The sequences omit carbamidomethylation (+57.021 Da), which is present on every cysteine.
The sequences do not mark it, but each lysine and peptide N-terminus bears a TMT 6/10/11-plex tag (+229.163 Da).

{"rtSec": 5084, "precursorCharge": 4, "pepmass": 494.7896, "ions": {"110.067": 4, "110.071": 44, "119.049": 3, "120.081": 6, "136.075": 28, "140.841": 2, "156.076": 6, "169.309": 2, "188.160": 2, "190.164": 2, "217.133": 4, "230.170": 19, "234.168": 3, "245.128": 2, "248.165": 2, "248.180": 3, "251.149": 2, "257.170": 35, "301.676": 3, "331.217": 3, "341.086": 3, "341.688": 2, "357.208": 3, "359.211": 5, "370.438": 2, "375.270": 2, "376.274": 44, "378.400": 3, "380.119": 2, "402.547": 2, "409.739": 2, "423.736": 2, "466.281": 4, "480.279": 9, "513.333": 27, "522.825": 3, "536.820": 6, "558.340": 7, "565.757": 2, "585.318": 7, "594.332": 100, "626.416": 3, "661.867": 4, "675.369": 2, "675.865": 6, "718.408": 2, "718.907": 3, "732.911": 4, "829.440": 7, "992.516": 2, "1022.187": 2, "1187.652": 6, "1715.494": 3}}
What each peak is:
110.07	H immonium
120.08	F immonium
136.08	Y immonium
217.13	internal PF-CO
230.17	tag ion
245.13	internal PF
251.15	internal LH
257.17	y2(2+)
301.68	b3(2+)
331.22	a1
341.69	b4-NH3(2+)
359.21	b1
376.27	y1
423.74	b5(2+)
480.28	b6(2+)
513.33	y2
536.82	b7(2+)
585.32	b3-NH3
594.33	b8(2+)
626.42	y3
675.87	b9(2+)
829.44	b5-NH3
1187.65	b8
Best match: ESRPFILDYLHK
Conf.: 99%
Modifications: only the fixed ones
Molecular formula: C87[13C]8H148N20[15N]2O23
Calculated monoisotopic mass: 1975.1297 Da
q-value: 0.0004
Measured neutral mass: 1975.129 Da

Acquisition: enzyme=trypsin.